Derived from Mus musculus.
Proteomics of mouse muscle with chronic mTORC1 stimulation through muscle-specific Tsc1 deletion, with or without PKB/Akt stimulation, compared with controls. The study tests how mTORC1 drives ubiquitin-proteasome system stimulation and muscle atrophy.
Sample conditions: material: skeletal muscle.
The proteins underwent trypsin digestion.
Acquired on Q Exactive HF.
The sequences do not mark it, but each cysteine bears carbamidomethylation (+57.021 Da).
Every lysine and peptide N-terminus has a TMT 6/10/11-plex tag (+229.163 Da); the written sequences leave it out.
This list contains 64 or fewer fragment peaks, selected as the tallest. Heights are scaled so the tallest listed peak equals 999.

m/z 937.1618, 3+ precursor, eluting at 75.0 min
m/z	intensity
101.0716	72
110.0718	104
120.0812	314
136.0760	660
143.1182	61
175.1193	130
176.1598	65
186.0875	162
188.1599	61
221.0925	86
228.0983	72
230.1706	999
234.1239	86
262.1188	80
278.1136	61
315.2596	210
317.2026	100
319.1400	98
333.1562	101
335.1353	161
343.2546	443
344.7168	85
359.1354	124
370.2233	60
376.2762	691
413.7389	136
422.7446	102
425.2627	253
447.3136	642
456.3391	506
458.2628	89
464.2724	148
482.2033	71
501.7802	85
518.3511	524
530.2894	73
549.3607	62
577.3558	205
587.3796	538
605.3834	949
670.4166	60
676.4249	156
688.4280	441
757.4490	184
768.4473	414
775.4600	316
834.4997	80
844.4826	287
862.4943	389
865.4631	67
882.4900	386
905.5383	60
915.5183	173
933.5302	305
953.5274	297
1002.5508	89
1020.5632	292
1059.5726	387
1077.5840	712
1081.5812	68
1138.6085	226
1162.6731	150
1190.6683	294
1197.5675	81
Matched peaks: 101.07 = imm. Q, 120.08 = imm. F, 136.08 = imm. Y, 186.09 = internal GQ, 221.09 = internal YG, 230.17 = tag ion, 234.12 = internal NF-28, 262.12 = internal NF, 278.11 = internal NY, 315.26 = a1, 319.14 = internal GNF, 333.16 = internal FGQ, 335.14 = internal YGN, 343.25 = b1, 376.28 = y1, 447.31 = y2, 456.34 = b2, 482.20 = internal YGNF, 518.35 = y3, 587.38 = b3, 605.38 = y4, 670.42 = b4-18, 688.43 = b4, 757.45 = b5-18, 768.45 = y5, 775.46 = b5, 834.50 = a6, 844.48 = b6-18, 862.49 = b6, 865.46 = y6-17, 882.49 = y6, 905.54 = a7, 915.52 = b7-18, 933.53 = b7, 953.53 = y7, 1002.55 = b8-18, 1020.56 = b8, 1059.57 = b9-18, 1077.58 = b9, 1081.58 = y8, 1138.61 = y9, 1162.67 = a10, 1190.67 = b10
Interpretation: ILMTSSASGIYGNFGQANYSAAK [confident, 99%]
Mods: only the fixed ones | Share of listed intensity explained: 85% | Bond coverage: 19 of 22 | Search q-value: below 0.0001 | Organism: Mus musculus | Stretches of unproven order: Y11-F14
Another precursor seems to contribute: SFLVWVNEEDHLR (2+), giving 175.12 = y1, 425.26 = y3, 464.27 = b2, 577.36 = b3, 676.42 = b4, 1197.57 = y9